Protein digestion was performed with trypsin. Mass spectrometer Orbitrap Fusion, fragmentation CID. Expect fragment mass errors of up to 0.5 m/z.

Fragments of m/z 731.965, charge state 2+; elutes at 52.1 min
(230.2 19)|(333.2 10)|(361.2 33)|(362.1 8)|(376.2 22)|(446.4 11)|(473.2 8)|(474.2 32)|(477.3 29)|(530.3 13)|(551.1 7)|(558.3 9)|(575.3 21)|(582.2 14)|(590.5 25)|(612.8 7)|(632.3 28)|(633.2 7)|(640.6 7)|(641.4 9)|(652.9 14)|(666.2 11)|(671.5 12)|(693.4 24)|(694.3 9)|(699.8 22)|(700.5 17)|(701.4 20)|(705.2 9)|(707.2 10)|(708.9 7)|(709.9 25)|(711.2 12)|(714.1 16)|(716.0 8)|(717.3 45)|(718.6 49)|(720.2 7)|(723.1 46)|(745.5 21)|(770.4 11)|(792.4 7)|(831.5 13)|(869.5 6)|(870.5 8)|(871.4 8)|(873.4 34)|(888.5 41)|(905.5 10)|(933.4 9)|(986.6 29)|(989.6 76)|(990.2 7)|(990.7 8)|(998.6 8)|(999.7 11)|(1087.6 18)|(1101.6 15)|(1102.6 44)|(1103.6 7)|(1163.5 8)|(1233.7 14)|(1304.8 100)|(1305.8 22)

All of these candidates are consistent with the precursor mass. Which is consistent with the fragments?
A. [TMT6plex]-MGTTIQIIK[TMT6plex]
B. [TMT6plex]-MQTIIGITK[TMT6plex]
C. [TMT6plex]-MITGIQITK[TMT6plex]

Option C: [TMT6plex]-MITGIQITK[TMT6plex].

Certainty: 99%
Marked peaks:
a1	333.2
b1	361.2
b1 isotope	362.1
y1	376.2
a2	446.4
b2	474.2
y2	477.3
b3-17	558.3
b3	575.3
y3	590.5
b4	632.3
b4 isotope	633.2
y4-17	701.4
y4	718.6
prec-18^2	723.1
b5	745.5
y5	831.5
b6	873.4
y6	888.5
b7	986.6
y7	989.6
b8	1087.6
y8	1102.6
y8 isotope	1103.6